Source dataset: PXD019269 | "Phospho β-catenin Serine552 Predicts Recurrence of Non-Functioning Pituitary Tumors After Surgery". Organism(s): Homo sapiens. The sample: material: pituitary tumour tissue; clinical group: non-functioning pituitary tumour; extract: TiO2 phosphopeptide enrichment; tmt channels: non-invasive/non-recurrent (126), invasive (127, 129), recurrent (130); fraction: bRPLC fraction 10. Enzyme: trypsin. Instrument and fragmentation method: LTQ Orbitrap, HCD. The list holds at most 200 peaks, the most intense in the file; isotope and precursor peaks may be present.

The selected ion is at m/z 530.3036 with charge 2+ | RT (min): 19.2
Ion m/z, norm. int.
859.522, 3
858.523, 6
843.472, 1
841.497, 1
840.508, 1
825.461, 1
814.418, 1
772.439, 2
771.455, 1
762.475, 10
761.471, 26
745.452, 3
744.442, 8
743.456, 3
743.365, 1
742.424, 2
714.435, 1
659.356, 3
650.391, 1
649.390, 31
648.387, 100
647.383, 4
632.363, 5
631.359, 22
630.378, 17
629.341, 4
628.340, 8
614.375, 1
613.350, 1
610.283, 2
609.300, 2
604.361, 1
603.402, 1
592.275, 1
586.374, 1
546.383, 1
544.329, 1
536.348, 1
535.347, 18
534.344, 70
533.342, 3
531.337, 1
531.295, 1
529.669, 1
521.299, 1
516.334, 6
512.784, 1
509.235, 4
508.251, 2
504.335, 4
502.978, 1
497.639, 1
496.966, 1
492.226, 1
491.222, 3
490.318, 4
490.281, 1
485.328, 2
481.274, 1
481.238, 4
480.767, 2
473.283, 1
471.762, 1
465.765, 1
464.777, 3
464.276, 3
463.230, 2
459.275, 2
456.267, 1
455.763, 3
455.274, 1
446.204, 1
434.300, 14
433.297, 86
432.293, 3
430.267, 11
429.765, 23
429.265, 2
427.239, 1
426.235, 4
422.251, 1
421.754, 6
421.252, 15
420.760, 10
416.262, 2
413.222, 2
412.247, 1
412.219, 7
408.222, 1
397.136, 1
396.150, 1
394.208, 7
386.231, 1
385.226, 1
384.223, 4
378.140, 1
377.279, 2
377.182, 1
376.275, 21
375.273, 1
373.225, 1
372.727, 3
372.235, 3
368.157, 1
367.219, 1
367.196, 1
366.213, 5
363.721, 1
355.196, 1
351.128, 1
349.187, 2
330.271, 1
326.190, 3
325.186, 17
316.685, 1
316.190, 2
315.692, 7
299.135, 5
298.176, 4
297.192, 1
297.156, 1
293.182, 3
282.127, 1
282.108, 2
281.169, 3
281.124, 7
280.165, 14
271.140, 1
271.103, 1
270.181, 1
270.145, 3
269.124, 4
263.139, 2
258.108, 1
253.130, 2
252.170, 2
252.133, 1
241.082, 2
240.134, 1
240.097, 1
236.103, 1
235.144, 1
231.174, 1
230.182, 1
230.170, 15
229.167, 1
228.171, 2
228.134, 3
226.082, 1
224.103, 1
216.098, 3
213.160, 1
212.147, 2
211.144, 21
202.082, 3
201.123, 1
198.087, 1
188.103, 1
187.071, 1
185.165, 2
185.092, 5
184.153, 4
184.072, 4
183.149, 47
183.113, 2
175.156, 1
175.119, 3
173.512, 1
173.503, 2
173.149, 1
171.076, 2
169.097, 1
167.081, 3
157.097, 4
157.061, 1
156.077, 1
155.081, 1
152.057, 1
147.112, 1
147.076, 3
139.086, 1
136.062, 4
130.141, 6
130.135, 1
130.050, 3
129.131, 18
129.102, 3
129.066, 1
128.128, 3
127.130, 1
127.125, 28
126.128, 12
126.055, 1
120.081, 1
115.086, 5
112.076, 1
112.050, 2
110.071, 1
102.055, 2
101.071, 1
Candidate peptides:
  GGSPLNTGK[+229.1629] (confidence 99%)
Formula: C42[13C]4H79N12[15N]O15
Precursor error: +0.3 ppm
Explained intensity: 82%
Bonds covered: 7 of 8
Order not fixed by the main ion series: none
Fragment annotation: reporter ion (126.128), reporter ion (127.125), reporter ion (127.130), reporter ion (128.128), reporter ion (129.131), reporter ion (130.135), reporter ion (130.141), internal SP-CO (157.097), internal SP-H2O (167.081), internal PL-CO (183.149), b3-H2O (184.072), internal PL-CO+i (184.153), internal SP (185.092), internal NT-CO (188.103), internal NT-H2O (198.087), b3 (202.082), internal PL (211.144), internal PL+i (212.147), internal NT (216.098), internal LN (228.134), cleaved tag (230.170), cleaved tag+i (231.174), a4 (271.140), internal SPL-H2O (280.165), b4-H2O (281.124), internal SPL-H2O+i (281.169), b4-H2O+i (282.127), internal SPL (298.176), b4 (299.135), y4-H2O^2 (315.692), internal PLN (325.186), internal PLN+i (326.190), internal GSPL (355.196), y5-H2O^2 (372.235), y5-NH3^2 (372.727), y5-NH3^2+i (373.225), y1 (376.275), y1+i (377.279), a5 (384.223), a5+i (385.226), b5-H2O (394.208), b5 (412.219), b5+i (413.222), y6-H2O^2 (420.760), y6-NH3^2 (421.252), y6-NH3^2+i (421.754), y6-NH3^2+2i (422.251), internal PLNT (426.235), internal PLNT+i (427.239), y6^2 (429.765), y6^2+i (430.267), y2 (433.297), y2+i (434.300), y7-H2O^2 (464.276), y7-H2O^2+i (464.777), y7^2 (473.283), b6-H2O (508.251), b6-NH3 (509.235), y3-H2O (516.334), p-H2O^2 (521.299), y3 (534.344), y3+i (535.347), y3+2i (536.348), b7-H2O (609.300), b7-NH3 (610.283), y4-H2O (630.378), y4-NH3 (631.359), y4-NH3+i (632.363), y4 (648.387), y4+i (649.390), y4+2i (650.391), y5-H2O (743.456), y5-NH3 (744.442), y5-NH3+i (745.452), y5 (761.471), y5+i (762.475), y6-H2O (840.508), y6-NH3 (841.497), y6 (858.523), y6+i (859.522)